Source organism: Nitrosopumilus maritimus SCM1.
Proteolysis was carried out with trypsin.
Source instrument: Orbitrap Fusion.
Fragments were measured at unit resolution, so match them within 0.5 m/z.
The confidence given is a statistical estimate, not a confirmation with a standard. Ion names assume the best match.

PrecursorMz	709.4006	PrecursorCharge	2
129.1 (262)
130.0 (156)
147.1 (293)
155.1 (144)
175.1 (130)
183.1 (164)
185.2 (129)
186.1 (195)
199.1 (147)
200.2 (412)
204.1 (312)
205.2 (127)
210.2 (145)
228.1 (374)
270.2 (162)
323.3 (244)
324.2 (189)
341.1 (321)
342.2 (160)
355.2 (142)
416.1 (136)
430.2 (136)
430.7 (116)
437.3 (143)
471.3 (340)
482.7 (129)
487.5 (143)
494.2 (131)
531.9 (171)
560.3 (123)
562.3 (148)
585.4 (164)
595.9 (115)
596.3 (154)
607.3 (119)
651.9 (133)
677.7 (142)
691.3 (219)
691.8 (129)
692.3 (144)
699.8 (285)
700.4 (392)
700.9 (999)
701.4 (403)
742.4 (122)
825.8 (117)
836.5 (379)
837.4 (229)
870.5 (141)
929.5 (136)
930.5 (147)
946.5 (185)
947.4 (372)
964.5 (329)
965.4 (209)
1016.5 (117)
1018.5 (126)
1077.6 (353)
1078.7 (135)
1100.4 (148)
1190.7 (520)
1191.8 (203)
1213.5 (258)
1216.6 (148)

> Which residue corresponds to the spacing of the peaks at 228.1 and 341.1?
Measured gap 113.0 versus residue mass 113.1: a match to leucine or isoleucine (L/I).

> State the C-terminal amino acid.
K (lysine).

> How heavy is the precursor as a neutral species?
The calculation (m/z − 1.00728) × 2 returns 1416.787 Da.

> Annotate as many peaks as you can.
147.1,y1+ +K
471.3,y4+ +PNL
585.4,y5+ +N
836.5,y8+ +GGH
964.5,y9+ +Q
1077.6,y10+ +I
1190.7,y11+ +L
595.9,y11++
228.1,b2+ +QV
341.1,b3+ +L
947.4,b9+
129.1,y1-H2O+
210.2,b2-H2O+
323.3,b3-H2O+
437.3,b4-NH3+
929.5,b9-H2O+
930.5,b9-NH3+
200.2,a2+
700.9,prec-H2O++
701.4,prec-NH3++
837.4,y8+ isotope
965.4,y9+ isotope
1078.7,y10+ isotope
1191.8,y11+ isotope

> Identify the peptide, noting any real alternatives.
QVLIQGGHNPNLK
Assignment confidence: 0.99

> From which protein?
Cyclic dehypoxanthine futalosine synthase (mqnC, A9A237), residues 114 to 126.

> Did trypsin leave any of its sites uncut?
Missed sites: 0.